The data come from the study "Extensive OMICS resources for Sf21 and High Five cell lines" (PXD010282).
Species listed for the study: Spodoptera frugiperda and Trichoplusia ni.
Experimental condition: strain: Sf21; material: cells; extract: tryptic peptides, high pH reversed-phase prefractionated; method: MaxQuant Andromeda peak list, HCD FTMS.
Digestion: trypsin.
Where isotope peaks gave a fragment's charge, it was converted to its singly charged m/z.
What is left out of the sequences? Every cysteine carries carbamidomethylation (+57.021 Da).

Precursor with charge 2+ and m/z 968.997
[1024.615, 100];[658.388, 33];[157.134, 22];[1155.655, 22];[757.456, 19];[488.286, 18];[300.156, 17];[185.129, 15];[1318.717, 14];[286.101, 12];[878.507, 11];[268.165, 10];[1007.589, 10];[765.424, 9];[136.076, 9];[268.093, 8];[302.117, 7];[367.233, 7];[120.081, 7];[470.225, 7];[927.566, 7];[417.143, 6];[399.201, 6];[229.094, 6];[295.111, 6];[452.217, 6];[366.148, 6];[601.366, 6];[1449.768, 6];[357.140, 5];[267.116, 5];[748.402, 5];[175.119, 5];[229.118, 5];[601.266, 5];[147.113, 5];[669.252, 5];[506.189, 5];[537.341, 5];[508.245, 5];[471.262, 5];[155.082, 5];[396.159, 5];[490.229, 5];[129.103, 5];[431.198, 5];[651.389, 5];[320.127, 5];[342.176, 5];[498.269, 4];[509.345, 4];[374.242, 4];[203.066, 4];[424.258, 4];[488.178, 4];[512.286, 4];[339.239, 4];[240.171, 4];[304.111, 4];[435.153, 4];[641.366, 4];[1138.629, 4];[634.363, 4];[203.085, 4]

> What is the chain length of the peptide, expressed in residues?
A total of 18 residues.

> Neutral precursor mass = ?
M = (m/z − 1.00728) × 2 = 1935.979 Da.

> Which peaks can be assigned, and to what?
129.103: y1-H2O
136.076: immonium Y
147.113: y1
155.082: int(PG)
157.134: a2
185.129: b2
203.066: int(DS)
229.094: int(NN)
229.118: int(ID)
267.116: int(MY-CO)
268.165: int(PGI)
295.111: int(MY)
300.156: b3
302.117: int(STM-H2O)
320.127: int(STM)
342.176: int(LNN)
367.233: int(PGIV)
374.242: y3
396.159: int(TMY)
399.201: int(GLNN)
424.258: int(PGIVG)
435.153: int(DSTM)
470.225: b5-H2O
471.262: y4-NH3
488.286: y4
537.341: int(PGIVGL)
601.266: b6-H2O
601.366: y5
641.366: y6-NH3
658.388: y6
757.456: y7
927.566: y9
1007.589: y10-NH3
1024.615: y10
1138.629: y11-NH3
1155.655: y11
1318.717: y12
1449.768: y13

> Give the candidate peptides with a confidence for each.
AIDSTMYMPGIVGLNNIK (very high)

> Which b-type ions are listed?
b2 and b3.

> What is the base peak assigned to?
Assignment for m/z 1024.615: y10, i.e. the last 10 residues (PGIVGLNNIK), charge 1+.

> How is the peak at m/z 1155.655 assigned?
m/z 1155.655 is identified as y11, representing the last 11 residues (MPGIVGLNNIK), charge 1+.

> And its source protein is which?
Ubiquitin carboxyl-terminal hydrolase 39 (LOC118262943, A0A9R0CVI7, Spodoptera frugiperda), residues 141 to 158 (shared; other genes: 2).